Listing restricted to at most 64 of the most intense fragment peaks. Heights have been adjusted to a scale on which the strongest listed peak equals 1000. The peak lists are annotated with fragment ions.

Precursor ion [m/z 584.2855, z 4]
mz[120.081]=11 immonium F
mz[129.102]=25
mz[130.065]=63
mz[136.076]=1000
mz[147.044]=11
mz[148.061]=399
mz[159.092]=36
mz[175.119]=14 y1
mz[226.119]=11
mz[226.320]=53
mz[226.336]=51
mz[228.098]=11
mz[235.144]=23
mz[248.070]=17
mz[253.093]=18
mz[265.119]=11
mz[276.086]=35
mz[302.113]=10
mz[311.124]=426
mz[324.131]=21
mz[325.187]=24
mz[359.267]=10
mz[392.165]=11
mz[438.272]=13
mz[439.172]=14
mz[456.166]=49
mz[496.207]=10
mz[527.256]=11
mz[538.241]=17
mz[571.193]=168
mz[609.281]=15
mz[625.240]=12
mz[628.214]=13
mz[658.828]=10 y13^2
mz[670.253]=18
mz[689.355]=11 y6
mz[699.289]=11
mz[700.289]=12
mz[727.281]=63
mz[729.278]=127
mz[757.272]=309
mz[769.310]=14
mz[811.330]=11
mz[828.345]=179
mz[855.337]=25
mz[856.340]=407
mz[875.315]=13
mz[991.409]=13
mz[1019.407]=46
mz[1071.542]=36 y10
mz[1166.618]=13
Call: EFKEAGEQVASSPADVAEKADR, probability 60% / something else, probability 40%
Neutral mass: 2333.113 Da
Probable second peptide in the scan: SC[Carbamidomethyl]AHDWVYE, 2+, precursor 583.73. Ions: y1 (148.061), b2 (248.070), y2 (311.124), b4 (456.166), b5 (571.193), b6 (757.272), b7 (856.340), b8 (1019.407)

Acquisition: The origin of the sample is Rattus norvegicus. Sample details: strain: Brown Norway; material: visual cortex; treatment: orchiectomy. Protease for the digest: trypsin. Instrument = Orbitrap Exploris 480.